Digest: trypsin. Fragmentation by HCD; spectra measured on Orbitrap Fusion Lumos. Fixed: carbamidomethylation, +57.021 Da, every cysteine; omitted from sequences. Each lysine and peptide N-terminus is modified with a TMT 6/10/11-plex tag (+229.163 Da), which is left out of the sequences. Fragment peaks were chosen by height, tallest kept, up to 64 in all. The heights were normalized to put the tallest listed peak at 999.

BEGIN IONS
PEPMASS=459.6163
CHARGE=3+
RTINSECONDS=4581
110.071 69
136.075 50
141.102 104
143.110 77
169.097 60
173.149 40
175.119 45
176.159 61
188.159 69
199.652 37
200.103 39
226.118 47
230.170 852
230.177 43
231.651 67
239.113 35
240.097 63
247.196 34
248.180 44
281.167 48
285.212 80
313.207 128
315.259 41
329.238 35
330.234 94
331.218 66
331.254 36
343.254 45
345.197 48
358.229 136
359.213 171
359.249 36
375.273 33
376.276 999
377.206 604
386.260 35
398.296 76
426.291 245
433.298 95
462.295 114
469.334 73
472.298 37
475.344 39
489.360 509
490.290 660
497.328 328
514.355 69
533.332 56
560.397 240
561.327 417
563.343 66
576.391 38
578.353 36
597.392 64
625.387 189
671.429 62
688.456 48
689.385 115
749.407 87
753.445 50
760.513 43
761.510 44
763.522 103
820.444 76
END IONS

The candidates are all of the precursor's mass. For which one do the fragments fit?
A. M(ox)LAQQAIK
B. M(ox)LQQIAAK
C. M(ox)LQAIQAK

Choice A, M(ox)LAQQAIK.

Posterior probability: 99%
Annotated peaks:
376.276 → y1
230.170 → intact tag
490.290 → b2
377.206 → b1
489.360 → y2
561.327 → b3
497.328 → b3-CH4SO
426.291 → b2-CH4SO
560.397 → y3
625.387 → b4-CH4SO
689.385 → b4
462.295 → a2
671.429 → y4-NH3
533.332 → a3
753.445 → b5-CH4SO
688.456 → y4
200.103 → int(AQ)
359.249 → y1-NH3